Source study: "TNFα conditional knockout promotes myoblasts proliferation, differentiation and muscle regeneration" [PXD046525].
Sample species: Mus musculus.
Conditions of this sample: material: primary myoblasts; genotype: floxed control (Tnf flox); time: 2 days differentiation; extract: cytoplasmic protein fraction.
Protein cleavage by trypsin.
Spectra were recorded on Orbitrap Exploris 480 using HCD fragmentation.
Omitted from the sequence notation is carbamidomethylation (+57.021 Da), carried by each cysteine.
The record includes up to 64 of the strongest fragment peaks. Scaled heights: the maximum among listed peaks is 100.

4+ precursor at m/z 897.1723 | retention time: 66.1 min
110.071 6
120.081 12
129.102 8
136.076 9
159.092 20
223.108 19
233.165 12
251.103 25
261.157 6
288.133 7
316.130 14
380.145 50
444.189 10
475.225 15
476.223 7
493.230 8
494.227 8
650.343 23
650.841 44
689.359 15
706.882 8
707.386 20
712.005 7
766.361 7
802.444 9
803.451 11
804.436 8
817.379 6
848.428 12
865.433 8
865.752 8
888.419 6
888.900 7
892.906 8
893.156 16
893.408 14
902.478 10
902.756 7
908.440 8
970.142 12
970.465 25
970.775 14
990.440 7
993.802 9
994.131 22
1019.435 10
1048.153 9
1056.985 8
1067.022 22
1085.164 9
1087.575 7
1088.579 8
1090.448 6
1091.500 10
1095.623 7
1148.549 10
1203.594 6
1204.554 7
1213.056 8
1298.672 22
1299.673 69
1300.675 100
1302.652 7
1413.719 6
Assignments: y7 817.379, y9 1019.435, y20(2+) 1067.022, y21(2+) 1148.549, y24(3+) 865.433, y27(3+) 970.142, y28(3+) 993.802, y29(3+) 1048.153, b2 316.130, b3 444.189, y22-H2O(2+) 1203.594, a2 288.133, p-NH3(4+) 892.906, Imm-H 110.071, Imm-Y 136.076, Imm-W 159.092, p-NH3(4+) iso1 893.156, p-NH3(4+) iso2 893.408, y28(3+) iso1 994.131
Possible identities:
1) WEQYAGEQGLQYPAHLISLSASHSDSPEAEER 90%
Modified residues: none; Elemental formula: C156H229N43O55; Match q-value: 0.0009; Neutral mass: 3584.660 Da; Order not shown by the fragments: W1-E2, G6-Q8, G9-Q11, P13-H23, S24-D25, S26-R32